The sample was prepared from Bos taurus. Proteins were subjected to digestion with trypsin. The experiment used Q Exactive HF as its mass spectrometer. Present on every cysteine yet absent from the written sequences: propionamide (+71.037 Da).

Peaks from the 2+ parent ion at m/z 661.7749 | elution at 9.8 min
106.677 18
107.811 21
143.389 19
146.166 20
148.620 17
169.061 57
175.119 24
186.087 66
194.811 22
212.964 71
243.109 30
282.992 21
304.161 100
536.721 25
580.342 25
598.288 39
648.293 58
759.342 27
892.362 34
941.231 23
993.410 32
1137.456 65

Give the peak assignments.
175.119	y1
304.161	y2
648.293	y6
892.362	y8
993.410	y9
1137.456	y11
186.087	b2
243.109	b3
169.061	b2-NH3

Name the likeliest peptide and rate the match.
1. GQGSTDEGTADER | confident

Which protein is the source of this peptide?
SCARB2 protein (SCARB2, A6QQP4), residues 460 to 472.

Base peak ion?
That's y2 at m/z 304.161, in other words the last 2 residues (ER), charge 1+.